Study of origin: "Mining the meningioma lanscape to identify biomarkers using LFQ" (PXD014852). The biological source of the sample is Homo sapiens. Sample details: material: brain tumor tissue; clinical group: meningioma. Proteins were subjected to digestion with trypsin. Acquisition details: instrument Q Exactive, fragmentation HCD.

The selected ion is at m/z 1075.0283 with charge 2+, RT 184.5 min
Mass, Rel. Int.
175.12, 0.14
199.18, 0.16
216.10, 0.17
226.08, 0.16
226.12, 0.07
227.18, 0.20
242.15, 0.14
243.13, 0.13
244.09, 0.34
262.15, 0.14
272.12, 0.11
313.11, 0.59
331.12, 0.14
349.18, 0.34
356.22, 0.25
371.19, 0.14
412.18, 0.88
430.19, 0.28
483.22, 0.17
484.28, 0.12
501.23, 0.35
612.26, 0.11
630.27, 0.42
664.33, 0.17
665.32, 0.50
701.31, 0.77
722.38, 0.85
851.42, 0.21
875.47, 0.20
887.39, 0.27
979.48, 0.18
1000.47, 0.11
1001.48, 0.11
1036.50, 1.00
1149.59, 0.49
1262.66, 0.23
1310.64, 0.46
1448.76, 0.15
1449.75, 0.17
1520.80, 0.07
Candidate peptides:
* (+57.02)-DASVAEAWLLGQEPYLSSR - likely
Observed mass: 2148.042 Da
Interpreted peaks:
* 1036.50 = y9
* 412.18 = b4-H2O
* 722.38 = y6
* 701.31 = b7
* 313.11 = b3-H2O
* 1149.59 = y10
* 630.27 = b6
* 501.23 = b5
* 244.09 = b2
* 349.18 = y3
* 430.19 = b4
* 887.39 = b8
* 1262.66 = y11
* 851.42 = y7
* 227.18 = int(LL)
* 979.48 = y8
* 1449.75 = y12 13C
* 216.10 = a2
* 483.22 = b5-H2O
* 199.18 = int(LL-CO)
* 226.08 = b2-H2O
* 1448.76 = y12
* 175.12 = y1
* 262.15 = y2
* 331.12 = b3
* 371.19 = int(VAEA)
* 272.12 = int(AEA)
* 612.26 = b6-H2O
* 1001.48 = b9 13C
* 1000.47 = b9